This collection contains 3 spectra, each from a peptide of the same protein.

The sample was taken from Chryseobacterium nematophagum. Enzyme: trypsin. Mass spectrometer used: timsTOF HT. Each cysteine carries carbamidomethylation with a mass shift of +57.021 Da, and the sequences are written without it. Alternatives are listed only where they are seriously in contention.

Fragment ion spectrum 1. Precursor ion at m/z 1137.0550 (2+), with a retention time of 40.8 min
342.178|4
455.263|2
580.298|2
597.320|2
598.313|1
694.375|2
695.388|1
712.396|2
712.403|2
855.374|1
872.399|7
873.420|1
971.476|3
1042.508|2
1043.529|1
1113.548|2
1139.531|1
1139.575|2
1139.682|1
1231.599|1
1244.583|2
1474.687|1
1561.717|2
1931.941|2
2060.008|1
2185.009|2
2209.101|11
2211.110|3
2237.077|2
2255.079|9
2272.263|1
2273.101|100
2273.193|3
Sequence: VNQIGSLSETMAAVQM(+15.99)AQHNK (very high, 99%)
Marked peaks:
2273.10 precursor+
872.40 y7+
342.18 b3+
971.48 y8+
1042.51 y9+
712.40 b7+
455.26 b4+
1561.72 y14+
597.32 y5+
1244.58 y11+
694.38 b7-H2O+
1931.94 y18+
1113.55 y10+
2060.01 y19+
855.37 y7-NH3+
1474.69 y13+
1231.60 b12+

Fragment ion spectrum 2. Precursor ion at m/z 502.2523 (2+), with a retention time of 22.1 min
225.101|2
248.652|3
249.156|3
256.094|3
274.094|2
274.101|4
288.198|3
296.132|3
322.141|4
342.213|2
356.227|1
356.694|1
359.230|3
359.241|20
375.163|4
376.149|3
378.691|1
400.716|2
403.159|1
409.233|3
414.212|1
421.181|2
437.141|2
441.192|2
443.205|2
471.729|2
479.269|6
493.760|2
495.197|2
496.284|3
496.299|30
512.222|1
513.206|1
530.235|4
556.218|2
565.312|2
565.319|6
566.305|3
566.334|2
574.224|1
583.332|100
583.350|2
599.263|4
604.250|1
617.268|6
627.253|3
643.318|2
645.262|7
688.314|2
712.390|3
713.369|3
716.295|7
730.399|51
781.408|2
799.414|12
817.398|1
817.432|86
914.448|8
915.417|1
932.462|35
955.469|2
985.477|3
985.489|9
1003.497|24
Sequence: ADSFSHALR (very high, 99%)
Marked peaks:
583.33 y5+
817.43 y7+
730.40 y6+
932.46 y8+
496.30 y4+
1003.50 precursor+
359.24 y3+
799.41 y7-H2O+
914.45 y8-H2O+
645.26 b6+
716.30 b7+
565.32 y5-H2O+
617.27 a6+
479.27 y4-NH3+
322.14 internal SFS
274.10 b3+
248.65 y4++
713.37 y6-NH3+
712.39 y6-H2O+
288.20 y2+
566.31 y5-NH3+
256.09 b3-H2O+
627.25 b6-H2O+
443.21 internal FSHA
342.21 y3-NH3+
915.42 y8-NH3+
356.69 y6-H2O++
403.16 b4-H2O+

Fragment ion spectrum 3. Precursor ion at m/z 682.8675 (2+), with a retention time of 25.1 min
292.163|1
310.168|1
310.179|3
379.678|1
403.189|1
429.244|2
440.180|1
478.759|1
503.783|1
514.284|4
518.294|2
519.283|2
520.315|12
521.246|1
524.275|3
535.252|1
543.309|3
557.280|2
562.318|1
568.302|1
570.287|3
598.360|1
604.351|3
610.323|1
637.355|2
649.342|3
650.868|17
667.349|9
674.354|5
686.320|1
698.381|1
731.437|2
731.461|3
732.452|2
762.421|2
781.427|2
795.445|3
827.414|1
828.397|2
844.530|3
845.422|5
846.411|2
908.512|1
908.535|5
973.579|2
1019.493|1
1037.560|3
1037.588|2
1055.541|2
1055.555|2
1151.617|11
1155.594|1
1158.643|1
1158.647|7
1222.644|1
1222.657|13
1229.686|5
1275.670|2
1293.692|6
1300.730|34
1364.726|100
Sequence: AAANELKM(+15.99)PLYK (very high, 99%)
Marked peaks:
1364.73 precursor+
650.87 precursor-CH4SO++
520.32 y4+
1151.62 y9+
667.35 y5+
1158.65 y10-CH4SO+
1293.69 y11+
674.35 precursor-NH3++
908.54 y7+
1229.69 y11-CH4SO+
845.42 b8+
844.53 y7-CH4SO+
310.18 y2+
570.29 b6+
795.45 y6+
1037.56 y8+
1055.56 b10+
973.58 y8-CH4SO+
519.28 y8++
828.40 b8-NH3+
1275.67 y11-H2O+
781.43 b8-CH4SO+
440.18 b5-NH3+
1222.64 y10+
827.41 b8-H2O+
521.25 internal M(+15.99)PLY
698.38 b7+
292.16 y2-H2O+

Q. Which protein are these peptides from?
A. Enolase (eno, A0A3M7TCH9).

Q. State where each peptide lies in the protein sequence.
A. AAANELKMPLYK (120-131), ADSFSHALR (171-179), VNQIGSLSETMAAVQMAQHNK (341-361).

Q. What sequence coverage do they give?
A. The peptides cover 42 of the 430 residues, i.e. 10%.